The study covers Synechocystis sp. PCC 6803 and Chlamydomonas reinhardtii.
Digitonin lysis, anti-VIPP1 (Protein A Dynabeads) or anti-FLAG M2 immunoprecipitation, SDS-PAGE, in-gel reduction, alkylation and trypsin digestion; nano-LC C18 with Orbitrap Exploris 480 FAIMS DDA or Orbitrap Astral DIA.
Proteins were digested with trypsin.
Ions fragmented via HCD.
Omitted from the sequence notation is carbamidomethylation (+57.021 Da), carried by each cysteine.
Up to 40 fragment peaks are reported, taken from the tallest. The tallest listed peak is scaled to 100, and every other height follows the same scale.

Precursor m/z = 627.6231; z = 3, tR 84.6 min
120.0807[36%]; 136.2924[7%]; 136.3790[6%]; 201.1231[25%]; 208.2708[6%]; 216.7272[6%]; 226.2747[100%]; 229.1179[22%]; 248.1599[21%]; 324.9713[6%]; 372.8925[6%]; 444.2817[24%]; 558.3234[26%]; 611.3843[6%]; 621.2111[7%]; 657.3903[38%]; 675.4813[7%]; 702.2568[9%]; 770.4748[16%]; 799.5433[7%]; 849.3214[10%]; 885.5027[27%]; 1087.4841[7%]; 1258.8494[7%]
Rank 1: VEEDDNFM[+15.9949]DLVNPVTK (near certain, 99%)
Molecular formula: C80H125N19O31S
Source protein: glutamate--tRNA ligase (CHLRE_11g467547v5, A8JF35)
Residues: 680-695
Taxon: Chlamydomonas reinhardtii
Observed mass: 1879.847 Da
Stretches of unproven order: V1-E2, E3-N6, P13-V14, T15-K16
Peak labels:
  120.08 immonium F
  201.12 a2
  229.12 b2
  248.16 y2
  444.28 y4
  558.32 y5
  657.39 y6
  702.26 b6
  770.47 y7
  849.32 b7
  885.50 y8